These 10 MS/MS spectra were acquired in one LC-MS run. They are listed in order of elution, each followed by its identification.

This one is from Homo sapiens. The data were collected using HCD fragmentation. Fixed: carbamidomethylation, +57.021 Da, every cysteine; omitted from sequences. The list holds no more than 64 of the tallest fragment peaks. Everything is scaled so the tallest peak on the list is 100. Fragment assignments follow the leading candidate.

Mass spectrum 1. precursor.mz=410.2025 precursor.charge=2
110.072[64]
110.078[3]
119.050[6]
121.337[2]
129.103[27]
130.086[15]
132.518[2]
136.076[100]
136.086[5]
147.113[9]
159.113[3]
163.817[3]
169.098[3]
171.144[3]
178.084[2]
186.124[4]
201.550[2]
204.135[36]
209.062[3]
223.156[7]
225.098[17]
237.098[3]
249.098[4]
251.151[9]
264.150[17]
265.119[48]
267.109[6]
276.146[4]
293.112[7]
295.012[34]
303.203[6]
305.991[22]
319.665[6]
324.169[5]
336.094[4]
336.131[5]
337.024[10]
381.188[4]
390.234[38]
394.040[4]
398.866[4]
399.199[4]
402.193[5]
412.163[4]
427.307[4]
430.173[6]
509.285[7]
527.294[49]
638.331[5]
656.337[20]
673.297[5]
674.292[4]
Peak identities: 136.076: imm. Y; 110.072: imm. H; 527.294: y5; 265.119: a2; 390.234: y4; 204.135: y2; 129.103: y1-H2O; 656.337: y6; 264.150: y5++; 225.098: int HS; 130.086: y1-NH3; 147.113: y1; 509.285: y5-H2O; 293.112: b2; 319.665: y6-H2O++; 267.109: int EH; 303.203: y3; 430.173: b3; 638.331: y6-H2O; 324.169: int HSV; 673.297: b6; 186.124: y2-H2O; 412.163: b3-H2O; 381.188: int HSVG; 249.098: int EH-H2O
Interpretation: YEHSVGK
Confidence in the match: 0.99
Alternative assignments: none

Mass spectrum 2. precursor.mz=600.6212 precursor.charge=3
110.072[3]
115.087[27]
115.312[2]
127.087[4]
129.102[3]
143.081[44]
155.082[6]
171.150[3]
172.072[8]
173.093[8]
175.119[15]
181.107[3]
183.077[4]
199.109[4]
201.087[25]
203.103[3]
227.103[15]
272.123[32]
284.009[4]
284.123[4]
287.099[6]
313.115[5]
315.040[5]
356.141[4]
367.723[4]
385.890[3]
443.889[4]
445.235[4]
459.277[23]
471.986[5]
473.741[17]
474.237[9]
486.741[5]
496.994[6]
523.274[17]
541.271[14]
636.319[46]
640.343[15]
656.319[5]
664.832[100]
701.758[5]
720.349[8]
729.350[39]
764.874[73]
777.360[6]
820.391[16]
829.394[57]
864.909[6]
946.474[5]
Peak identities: 664.832: y12++; 764.874: y14++; 829.394: y15++; 636.319: y11++; 143.081: b2; 729.350: y13++; 272.123: b3; 115.087: a2; 201.087: int AE; 459.277: y3; 473.741: y8++; 523.274: y9++; 820.391: y15-H2O++; 227.103: int PE; 175.119: y1; 720.349: y13-H2O++; 173.093: int AE-CO; 155.082: int GP; 864.909: y16++; 946.474: y8; 656.319: y12-NH3++; 183.077: int AE-H2O; 199.109: int PE-CO; 445.235: y7++; 284.123: int EGP; 127.087: int GP-CO
Interpretation: AAEAEGPEVGSVEDQRR
Confidence in the match: 0.99
Alternative assignments: none

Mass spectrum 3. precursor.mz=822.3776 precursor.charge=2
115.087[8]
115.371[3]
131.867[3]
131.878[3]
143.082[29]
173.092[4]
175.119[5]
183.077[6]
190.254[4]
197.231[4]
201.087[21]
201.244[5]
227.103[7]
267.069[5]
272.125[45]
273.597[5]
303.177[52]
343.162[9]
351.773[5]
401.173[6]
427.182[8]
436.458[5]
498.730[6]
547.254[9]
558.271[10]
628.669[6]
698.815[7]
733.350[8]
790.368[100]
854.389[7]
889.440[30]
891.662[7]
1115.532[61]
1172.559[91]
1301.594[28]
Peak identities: 790.368: y7; 1172.559: y11; 1115.532: y10; 303.177: y2; 272.125: b3; 889.440: y8; 143.082: b2; 1301.594: y12; 201.087: int AE; 558.271: y10++; 547.254: y4; 343.162: b4; 115.087: a2; 733.350: y6; 854.389: b9; 227.103: int PE; 183.077: int AE-H2O; 175.119: y1; 173.092: int AE-CO
Interpretation: AAEAEGPEVGSVEDQR
Confidence in the match: 0.99
Alternative assignments: none

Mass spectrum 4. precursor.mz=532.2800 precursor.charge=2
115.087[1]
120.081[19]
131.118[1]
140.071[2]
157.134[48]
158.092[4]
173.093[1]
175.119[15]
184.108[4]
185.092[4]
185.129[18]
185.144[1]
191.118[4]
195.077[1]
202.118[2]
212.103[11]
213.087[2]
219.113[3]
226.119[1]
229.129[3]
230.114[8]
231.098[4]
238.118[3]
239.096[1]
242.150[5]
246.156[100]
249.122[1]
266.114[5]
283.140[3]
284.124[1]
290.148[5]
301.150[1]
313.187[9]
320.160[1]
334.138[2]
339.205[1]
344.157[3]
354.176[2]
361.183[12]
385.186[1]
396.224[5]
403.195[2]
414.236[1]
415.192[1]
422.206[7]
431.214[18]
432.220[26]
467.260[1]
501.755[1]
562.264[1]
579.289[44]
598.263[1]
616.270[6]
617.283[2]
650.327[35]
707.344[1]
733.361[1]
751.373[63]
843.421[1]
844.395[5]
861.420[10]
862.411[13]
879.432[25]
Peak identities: 246.156: y2; 751.373: y7; 157.134: a2; 579.289: y5; 650.327: y6; 432.220: y4; 879.432: y8; 120.081: imm. F; 431.214: y8-H2O++; 185.129: b2; 175.119: y1; 862.411: y8-NH3; 361.183: y3; 212.103: int QT-H2O; 861.420: y8-H2O; 313.187: b3; 230.114: int QT; 396.224: b4-H2O; 242.150: int LQ; 290.148: y5++; 191.118: int AF-CO; 158.092: y1-NH3; 344.157: y3-NH3; 283.140: int QTA-H2O; 229.129: y2-NH3; 219.113: int AF; 202.118: int QT-CO; 334.138: int FAD; 733.361: y7-H2O; 173.093: int TA; 320.160: int TAF; 467.260: b5-H2O; 414.236: b4; 562.264: y5-NH3; 301.150: int QTA; 415.192: y4-NH3
Interpretation: ALQTAFADAR
Confidence in the match: 0.99
Alternative assignments: none

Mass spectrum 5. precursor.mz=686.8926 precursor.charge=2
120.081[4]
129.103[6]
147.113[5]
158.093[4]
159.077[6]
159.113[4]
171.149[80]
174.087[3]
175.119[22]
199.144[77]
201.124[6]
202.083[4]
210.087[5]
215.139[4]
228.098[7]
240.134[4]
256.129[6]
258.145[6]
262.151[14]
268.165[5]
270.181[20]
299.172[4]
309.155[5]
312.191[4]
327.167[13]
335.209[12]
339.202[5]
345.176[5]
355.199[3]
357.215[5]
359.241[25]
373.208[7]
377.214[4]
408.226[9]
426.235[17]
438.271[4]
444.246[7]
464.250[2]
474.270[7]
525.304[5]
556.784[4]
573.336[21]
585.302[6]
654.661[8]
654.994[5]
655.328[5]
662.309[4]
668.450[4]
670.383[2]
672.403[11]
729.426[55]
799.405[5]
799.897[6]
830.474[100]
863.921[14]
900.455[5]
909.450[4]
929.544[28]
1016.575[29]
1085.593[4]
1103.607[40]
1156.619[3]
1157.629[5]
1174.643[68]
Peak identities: 830.474: y8; 171.149: a2; 199.144: b2; 1174.643: y12; 729.426: y7; 1103.607: y11; 1016.575: y10; 929.544: y9; 359.241: y3; 175.119: y1; 573.336: y5; 270.181: b3; 426.235: b5-H2O; 672.403: y6; 474.270: y4; 444.246: b5; 201.124: int VT; 159.077: int AS; 258.145: int VAS; 339.202: b4-H2O; 345.176: int VASS; 357.215: b4; 525.304: b6-H2O; 158.093: y1-NH3; 1085.593: y11-H2O; 240.134: int VAS-H2O
Interpretation: VVASSVTGVVDLAR
Confidence in the match: 0.99
Alternative assignments: none

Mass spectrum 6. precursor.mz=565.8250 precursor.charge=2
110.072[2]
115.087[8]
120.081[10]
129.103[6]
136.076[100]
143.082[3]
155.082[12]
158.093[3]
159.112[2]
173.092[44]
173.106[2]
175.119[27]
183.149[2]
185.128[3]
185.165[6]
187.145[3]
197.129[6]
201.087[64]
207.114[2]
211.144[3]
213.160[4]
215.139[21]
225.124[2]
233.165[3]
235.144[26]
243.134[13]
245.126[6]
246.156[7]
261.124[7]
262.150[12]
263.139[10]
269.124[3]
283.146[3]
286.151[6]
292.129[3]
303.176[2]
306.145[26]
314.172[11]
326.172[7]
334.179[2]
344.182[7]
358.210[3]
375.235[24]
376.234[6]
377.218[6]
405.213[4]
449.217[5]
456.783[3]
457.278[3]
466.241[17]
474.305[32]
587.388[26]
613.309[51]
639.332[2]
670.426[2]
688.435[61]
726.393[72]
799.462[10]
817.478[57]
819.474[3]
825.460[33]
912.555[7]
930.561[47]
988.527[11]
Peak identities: 201.087: b2; 688.435: y6; 817.478: y7; 930.561: y8; 173.092: a2; 474.305: y4; 175.119: y1; 587.388: y5; 375.235: y3; 215.139: int TL; 243.134: int EL; 262.150: y2; 314.172: b3; 799.462: y7-H2O; 344.182: int LET; 326.172: int LET-H2O; 912.555: y8-H2O; 197.129: int TL-H2O; 185.165: int LV-CO; 245.126: y2-NH3; 213.160: int LV; 158.093: y1-NH3; 358.210: y3-NH3; 457.278: y4-NH3; 456.783: y8-H2O++; 187.145: int TL-CO; 225.124: int EL-H2O; 670.426: y6-H2O; 639.332: b6-H2O
Interpretation: AELETLVLSR
Confidence in the match: 0.99
Alternative assignments: none

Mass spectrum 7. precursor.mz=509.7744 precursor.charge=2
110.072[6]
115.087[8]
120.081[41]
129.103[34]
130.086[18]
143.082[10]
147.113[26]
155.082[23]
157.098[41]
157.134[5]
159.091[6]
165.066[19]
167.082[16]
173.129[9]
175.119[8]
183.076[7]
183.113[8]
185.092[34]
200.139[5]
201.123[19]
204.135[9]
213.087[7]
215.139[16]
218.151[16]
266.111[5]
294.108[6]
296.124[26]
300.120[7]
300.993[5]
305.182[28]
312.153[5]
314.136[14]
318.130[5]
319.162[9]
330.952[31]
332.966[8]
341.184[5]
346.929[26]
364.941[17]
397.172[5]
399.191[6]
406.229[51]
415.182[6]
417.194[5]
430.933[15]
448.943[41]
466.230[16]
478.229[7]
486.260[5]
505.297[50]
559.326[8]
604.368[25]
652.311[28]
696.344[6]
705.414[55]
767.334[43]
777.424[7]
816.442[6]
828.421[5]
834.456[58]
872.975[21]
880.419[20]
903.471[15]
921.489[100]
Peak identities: 921.489: y9; 834.456: y8; 705.414: y7; 406.229: y4; 505.297: y5; 157.098: a2; 129.103: y1-H2O; 185.092: b2; 305.182: y3; 147.113: y1; 296.124: b3-H2O; 604.368: y6; 201.123: y2-NH3; 130.086: y1-NH3; 167.082: b2-H2O; 218.151: y2; 903.471: y9-H2O; 314.136: b3; 300.120: int SET-H2O; 816.442: y8-H2O; 415.182: b4; 200.139: y2-H2O; 397.172: b4-H2O; 318.130: int SET
Interpretation: PSETVVTSAK
Confidence in the match: 0.99
Alternative assignments: none

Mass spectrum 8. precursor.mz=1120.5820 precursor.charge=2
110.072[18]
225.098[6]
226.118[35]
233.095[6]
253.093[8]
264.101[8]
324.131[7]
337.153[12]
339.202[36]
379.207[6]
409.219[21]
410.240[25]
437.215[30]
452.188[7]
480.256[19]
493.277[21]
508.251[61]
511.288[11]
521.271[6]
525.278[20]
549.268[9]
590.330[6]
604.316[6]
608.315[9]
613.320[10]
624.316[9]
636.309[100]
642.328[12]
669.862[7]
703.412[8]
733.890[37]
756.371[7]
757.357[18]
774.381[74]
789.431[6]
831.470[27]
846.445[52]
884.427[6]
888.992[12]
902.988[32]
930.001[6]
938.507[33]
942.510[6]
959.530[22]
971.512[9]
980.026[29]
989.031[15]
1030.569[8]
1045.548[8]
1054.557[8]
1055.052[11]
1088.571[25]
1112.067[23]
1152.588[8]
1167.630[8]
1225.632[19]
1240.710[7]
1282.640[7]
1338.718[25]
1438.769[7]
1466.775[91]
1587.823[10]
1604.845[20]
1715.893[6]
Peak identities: 636.309: b6; 1466.775: b13; 774.381: y7; 508.251: b5; 846.445: b8; 733.890: b13++; 339.202: int QPL; 226.118: int QP; 938.507: b17++; 902.988: b16++; 437.215: b4; 980.026: b18-H2O++; 410.240: int AQPL; 1338.718: b12; 1088.571: b10; 1112.067: precursor-NH3++; 959.530: b9; 409.219: a4; 493.277: int LLEH; 1604.845: y14; 480.256: a5; 1225.632: b11; 110.072: imm. H; 757.357: y7-NH3; 989.031: b18++; 642.328: int PQLATM; 1055.052: b19++ 13C; 511.288: int PQLAT; 613.320: b11++; 1587.823: y14-NH3; 608.315: a6; 549.268: y5; 1152.588: y10; 703.412: int PLLEHL; 1045.548: b19-H2O++; 264.101: y2; 1054.557: b19++; 253.093: int DH; 756.371: y7-H2O; 452.188: int DHAQ; 669.862: b12++; 324.131: int DHA; 233.095: int TM; 225.098: int DH-CO; 930.001: b17-NH3++; 604.316: b11-H2O++; 884.427: y8-H2O; 942.510: b9-NH3; 590.330: int PLLEH; 1715.893: y15-NH3; 379.207: int HLQ
Interpretation: ALDHAQPLLEHLQPQLATMN
Confidence in the match: 0.99
Alternative assignments: none

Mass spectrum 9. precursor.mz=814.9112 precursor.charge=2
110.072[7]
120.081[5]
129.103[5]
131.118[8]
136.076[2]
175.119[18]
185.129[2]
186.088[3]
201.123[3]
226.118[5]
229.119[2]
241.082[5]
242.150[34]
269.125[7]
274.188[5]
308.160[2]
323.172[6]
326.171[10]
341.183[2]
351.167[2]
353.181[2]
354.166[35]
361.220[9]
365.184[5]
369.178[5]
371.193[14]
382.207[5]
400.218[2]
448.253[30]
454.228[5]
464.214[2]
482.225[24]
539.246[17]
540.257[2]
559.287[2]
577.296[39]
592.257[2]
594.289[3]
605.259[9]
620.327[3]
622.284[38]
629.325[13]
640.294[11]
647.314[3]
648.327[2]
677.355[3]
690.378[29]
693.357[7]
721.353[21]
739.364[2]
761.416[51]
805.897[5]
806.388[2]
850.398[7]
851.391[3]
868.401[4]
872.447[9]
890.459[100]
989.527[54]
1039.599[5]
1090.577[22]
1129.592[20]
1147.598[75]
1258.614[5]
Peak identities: 890.459: y8; 1147.598: y11; 989.527: y9; 761.416: y7; 577.296: y5; 622.284: b6-H2O; 354.166: b3; 242.150: int LQ; 448.253: y4; 690.378: y6; 482.225: b4; 1090.577: y10; 721.353: b7-H2O; 1129.592: y11-H2O; 175.119: y1; 539.246: b5; 371.193: int ELQ; 629.325: y12-H2O++; 640.294: b6; 326.171: a3; 872.447: y8-H2O; 361.220: y3; 850.398: b8-H2O; 454.228: a4; 274.188: y2; 241.082: b2; 868.401: b8; 201.123: int TV; 186.088: int QG; 464.214: b4-H2O; 185.129: int AL; 400.218: int LQGT; 229.119: int VE; 559.287: y5-H2O; 353.181: int ELQ-H2O; 739.364: b7
Interpretation: (pyro)-QELQGTVEALESSVR
Confidence in the match: 0.99
Alternative assignments: none

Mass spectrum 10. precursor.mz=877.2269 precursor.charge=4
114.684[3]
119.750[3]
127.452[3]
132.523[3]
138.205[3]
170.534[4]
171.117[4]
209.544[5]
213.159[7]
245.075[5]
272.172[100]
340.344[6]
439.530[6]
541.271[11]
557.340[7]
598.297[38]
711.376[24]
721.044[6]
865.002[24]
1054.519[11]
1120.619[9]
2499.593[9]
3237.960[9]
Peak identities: 272.172: y2; 598.297: y6; 711.376: y7; 865.002: b16++; 1054.519: y10; 541.271: y5; 1120.619: b21++; 213.159: b2; 245.075: int DE
Interpretation: LVGPFAPILVERPEPLPDLADLVDEVIGGPDPR
Confidence in the match: 0.90
Alternative assignments: none